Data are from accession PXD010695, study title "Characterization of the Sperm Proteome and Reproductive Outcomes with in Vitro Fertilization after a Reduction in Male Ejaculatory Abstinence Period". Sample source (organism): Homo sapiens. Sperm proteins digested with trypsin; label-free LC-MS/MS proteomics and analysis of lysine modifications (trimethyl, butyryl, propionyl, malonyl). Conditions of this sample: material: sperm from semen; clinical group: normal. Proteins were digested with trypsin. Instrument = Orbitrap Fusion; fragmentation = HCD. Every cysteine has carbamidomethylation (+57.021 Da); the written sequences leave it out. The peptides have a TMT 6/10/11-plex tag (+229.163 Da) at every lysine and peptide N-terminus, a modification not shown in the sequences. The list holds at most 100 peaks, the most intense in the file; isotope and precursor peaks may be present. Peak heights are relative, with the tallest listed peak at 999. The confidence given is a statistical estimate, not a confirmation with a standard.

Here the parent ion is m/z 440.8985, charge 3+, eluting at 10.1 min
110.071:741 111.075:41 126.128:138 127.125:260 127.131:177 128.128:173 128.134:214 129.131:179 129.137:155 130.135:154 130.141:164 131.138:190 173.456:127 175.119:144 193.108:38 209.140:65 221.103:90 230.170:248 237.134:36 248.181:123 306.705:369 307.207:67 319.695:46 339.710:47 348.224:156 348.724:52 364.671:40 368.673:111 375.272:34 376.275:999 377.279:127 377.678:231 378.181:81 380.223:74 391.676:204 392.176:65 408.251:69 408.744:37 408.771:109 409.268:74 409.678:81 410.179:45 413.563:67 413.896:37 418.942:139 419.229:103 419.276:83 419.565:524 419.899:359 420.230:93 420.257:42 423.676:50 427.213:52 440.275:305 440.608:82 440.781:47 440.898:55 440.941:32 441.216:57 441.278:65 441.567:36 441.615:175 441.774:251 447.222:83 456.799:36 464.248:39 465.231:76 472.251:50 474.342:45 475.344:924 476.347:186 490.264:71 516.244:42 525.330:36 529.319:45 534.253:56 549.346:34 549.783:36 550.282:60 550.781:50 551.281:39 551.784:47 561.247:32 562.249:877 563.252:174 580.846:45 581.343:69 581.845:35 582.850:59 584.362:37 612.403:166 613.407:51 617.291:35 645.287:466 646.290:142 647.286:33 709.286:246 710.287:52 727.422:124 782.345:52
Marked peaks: 376.275 = y(1) +K, 475.344 = y(2) +V, 612.403 = y(3) +H, 306.705 = y(3)(2+), 380.223 = y(4)(2+) +M(+15.99), 447.222 = b(2) +GC, 562.249 = b(3) +D, 709.286 = b(4) +M(+15.99), 423.676 = b(5)(2+) +H, 348.224 = y(4)-64(2+), 645.287 = b(4)-64, 782.345 = b(5)-64, 419.229 = a(2), 534.253 = a(3), 419.565 = prec-64(3+), 440.898 = prec(3+), 209.140 = HV-28 internal, 237.134 = HV internal, 110.071 = imm(H), 230.170 = whole tag, 126.128 = tag reporter, 127.125 = tag reporter, 127.131 = tag reporter, 128.128 = tag reporter, 128.134 = tag reporter, 129.131 = tag reporter, 129.137 = tag reporter, 130.135 = tag reporter, 130.141 = tag reporter, 131.138 = tag reporter, 111.075 = imm(H) isotope, 307.207 = y(3)(2+) isotope, 348.724 = y(4)-64(2+) isotope, 377.279 = y(1) isotope, 419.899 = prec-64(3+) isotope, 420.230 = prec-64(3+) 2nd isotope, 476.347 = y(2) isotope, 563.252 = b(3) isotope, 613.407 = y(3) isotope, 646.290 = b(4)-64 isotope, 710.287 = b(4) isotope
Ranked matches: {"GCDM(+15.99)HVK": "very high"}
Modified residues: oxidation on M4
Formula: C49[13C]8H95N13[15N]2O16S2
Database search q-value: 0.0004
Taxon: Homo sapiens
Precursor neutral mass: 1319.674 Da